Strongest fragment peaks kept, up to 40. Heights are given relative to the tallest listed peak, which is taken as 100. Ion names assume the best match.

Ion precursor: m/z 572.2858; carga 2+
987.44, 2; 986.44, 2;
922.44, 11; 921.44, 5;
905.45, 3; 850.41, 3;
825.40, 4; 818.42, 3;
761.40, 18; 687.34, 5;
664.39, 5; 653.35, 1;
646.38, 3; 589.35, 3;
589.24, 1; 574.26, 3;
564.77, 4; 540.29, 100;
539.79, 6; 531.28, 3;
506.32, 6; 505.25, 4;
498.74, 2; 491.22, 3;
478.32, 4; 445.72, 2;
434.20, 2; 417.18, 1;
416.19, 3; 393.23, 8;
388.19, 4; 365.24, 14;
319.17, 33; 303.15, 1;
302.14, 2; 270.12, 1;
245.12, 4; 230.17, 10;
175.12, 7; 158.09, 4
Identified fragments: y1-NH3 at 158.09; y1 at 175.12; whole tag at 230.17; y2-NH3 at 245.12; y3-NH3 at 302.14; y3 at 319.17; a1 at 365.24; b1 at 393.23; y4-H2O at 416.19; y4-NH3 at 417.18; y4 at 434.20; a2 at 478.32; y5 at 491.22; b2 at 506.32; p-CH4SO 2+ at 540.29; y6-CH4SO at 574.26; b3-CH4SO at 589.35; b4-CH4SO at 646.38; b3 at 653.35; y7-CH4SO at 687.34; b5-CH4SO at 761.40; b6-CH4SO at 818.42; b5 at 825.40
Interpretation: (tmt)-YLM(ox)GN(deam)GSR [0.99]
Chemical formula: C45[13C]4H79N12[15N]O16S | Calculated mass: 1142.5593 Da | Bonds covered: 6 of 7 | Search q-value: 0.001 | Residues the ladder does not order: G6-S7

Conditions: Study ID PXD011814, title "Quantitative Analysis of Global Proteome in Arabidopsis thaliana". This sample is of Arabidopsis thaliana origin. Experimental condition: material: seedling. Digestion enzyme: trypsin. For these measurements the instrument was Q Exactive and fragmentation was done by HCD.